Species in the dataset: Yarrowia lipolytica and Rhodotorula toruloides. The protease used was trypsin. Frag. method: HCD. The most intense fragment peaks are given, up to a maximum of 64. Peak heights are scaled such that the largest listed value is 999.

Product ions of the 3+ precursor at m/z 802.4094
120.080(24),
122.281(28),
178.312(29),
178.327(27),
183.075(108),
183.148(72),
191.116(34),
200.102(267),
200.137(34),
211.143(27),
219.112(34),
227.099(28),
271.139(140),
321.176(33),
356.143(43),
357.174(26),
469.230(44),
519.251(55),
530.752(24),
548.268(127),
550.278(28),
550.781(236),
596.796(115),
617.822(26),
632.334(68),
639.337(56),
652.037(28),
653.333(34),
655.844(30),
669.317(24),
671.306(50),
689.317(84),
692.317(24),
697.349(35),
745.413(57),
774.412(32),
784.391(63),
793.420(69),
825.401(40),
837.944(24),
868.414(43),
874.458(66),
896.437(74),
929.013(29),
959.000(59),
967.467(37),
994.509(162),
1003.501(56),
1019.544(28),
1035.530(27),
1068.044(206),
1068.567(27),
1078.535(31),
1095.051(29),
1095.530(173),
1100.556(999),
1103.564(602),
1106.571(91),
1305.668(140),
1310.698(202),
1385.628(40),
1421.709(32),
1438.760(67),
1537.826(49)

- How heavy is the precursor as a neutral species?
  2404.206 Da, which is the difference m/z − 1.00728 multiplied by 3.

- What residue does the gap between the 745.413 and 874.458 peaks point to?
  Peak-to-peak difference 129.045; matches glutamate (E), residue mass 129.043.

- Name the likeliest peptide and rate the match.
  AQAFANQHVQPIPEEIISQER
Match confidence: very strong
Also possible: -

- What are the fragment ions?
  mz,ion
120.08,F immonium
183.08,b2-NH3
183.15,internal PI-CO
191.12,internal AF-CO
200.10,b2
211.14,internal PI
219.11,internal AF
271.14,b3
356.14,internal PEE
469.23,internal IPEE
519.25,y4
548.27,b10^2+
550.78,y9^2+
596.80,b11^2+
632.33,y5
653.33,b12^2+
655.84,y11^2+
745.41,y6
837.94,y14^2+
868.41,b8
874.46,y7
959.00,y16^2+
967.47,b9
994.51,y17^2+
1003.50,y8
1068.04,y18^2+
1095.05,y19-NH3^2+
1095.53,b10
1100.56,y9
1103.56,y19^2+
1305.67,b12
1310.70,y11
1421.71,y12-NH3
1438.76,y12
1537.83,y13

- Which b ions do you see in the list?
  b2, b3, b8, b9, b10, b11 and b12.

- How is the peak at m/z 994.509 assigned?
  The peak at m/z 994.509 is assigned to y17^2+, which represents the last 17 residues (ANQHVQPIPEEIISQER), charge 2+.